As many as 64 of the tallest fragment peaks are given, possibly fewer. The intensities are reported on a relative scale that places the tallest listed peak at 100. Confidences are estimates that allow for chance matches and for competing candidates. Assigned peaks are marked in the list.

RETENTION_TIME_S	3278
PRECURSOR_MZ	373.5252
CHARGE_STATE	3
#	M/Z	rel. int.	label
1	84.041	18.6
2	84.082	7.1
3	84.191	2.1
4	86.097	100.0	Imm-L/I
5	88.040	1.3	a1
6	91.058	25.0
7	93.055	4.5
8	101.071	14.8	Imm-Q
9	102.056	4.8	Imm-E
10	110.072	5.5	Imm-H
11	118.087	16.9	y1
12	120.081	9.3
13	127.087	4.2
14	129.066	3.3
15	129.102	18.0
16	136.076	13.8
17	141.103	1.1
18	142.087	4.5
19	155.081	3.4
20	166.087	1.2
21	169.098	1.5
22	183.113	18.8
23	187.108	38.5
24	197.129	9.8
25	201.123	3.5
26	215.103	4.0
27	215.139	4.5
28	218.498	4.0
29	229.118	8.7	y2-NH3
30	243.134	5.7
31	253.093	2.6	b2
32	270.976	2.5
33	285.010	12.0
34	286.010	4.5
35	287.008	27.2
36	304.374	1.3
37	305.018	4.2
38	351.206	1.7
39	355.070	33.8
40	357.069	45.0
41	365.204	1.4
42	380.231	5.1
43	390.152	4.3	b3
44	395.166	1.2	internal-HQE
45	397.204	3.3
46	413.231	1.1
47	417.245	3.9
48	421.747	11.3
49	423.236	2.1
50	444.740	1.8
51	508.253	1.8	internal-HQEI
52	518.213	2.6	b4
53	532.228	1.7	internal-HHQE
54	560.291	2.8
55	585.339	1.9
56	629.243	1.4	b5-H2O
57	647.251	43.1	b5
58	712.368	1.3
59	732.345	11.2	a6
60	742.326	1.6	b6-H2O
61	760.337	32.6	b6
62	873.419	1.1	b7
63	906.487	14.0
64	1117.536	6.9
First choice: DHHQEILQV, confident
Modifications: none
Chemical formula: C48H75N15O16
Theoretical neutral mass: 1117.5516 Da
Precursor mass error: +1.9 ppm
Protein match: DEP domain-containing protein 1A (DEPDC1, Q5TB30)
Position in protein: 677-685
Species: Homo sapiens
Stretches of unproven order: D1-H2

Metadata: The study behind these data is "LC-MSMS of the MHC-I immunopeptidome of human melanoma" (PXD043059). Source organism: Homo sapiens. Experimental condition: extract: MHC class I immunoprecipitated peptides. Proteolytic digestion was not part of the sample preparation. Instrument used: orbitrap.